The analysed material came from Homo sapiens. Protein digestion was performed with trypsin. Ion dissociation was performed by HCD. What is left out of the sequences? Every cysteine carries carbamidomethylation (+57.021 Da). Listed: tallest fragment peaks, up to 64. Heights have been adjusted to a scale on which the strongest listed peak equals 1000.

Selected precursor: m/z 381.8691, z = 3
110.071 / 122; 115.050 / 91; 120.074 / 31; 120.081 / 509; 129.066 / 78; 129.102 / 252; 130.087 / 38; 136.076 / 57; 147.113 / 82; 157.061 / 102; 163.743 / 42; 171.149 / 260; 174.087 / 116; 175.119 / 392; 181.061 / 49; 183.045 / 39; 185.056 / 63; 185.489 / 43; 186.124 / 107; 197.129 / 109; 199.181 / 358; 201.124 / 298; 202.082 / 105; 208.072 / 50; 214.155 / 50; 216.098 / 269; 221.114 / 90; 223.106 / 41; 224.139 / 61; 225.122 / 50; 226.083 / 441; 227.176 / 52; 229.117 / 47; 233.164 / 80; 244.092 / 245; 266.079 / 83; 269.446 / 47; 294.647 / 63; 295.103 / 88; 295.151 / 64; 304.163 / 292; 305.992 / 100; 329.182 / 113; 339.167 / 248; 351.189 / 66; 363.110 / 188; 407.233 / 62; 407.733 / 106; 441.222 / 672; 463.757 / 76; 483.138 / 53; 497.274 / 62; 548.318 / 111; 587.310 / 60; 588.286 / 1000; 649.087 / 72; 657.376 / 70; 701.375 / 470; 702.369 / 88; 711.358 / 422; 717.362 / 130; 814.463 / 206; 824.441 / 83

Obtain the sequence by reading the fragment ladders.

Precursor: m/z 381.8691; charge: 3+; neutral mass: 1142.585 Da.

y series, reading in from the C-terminus, initial value water plus a proton (19.018):
y1 175.119: +156.101 = R
y2 304.163: +129.044 = a gap consistent with E
y3 441.222: +137.059 = H
y4 588.286: +147.064 = F
y5 701.375: +113.089 = L/I
y6 814.463: +113.088 = L/I
From the final y ion to the full peptide (MH+): 329.13 = a gap (residues unknown)

Together the steps give {329.13}LLFH{129.044}R, with each open stretch written as its mass. Each L may be isoleucine.

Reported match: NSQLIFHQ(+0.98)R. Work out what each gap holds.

The gap of 329.13 is NSQ, calculated 329.134.
The gap of 129.044 is Q(+0.98), calculated 129.043.
Peptide mass: 1142.583 Da (calculated).

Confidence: firm, 99%
Ion assignments:
175.119,y1 +R
304.163,y2 +Q(+0.98)
441.222,y3 +H
221.114,y3++
588.286,y4 +F
294.647,y4++
701.375,y5 +I
351.189,y5++
814.463,y6 +L
407.733,y6++
202.082,b2 +NS
185.056,b2-NH3
174.087,a2
199.181,internal LI-CO
216.098,internal SQ
227.176,internal LI
329.182,internal SQL
110.071,H immonium
120.081,F immonium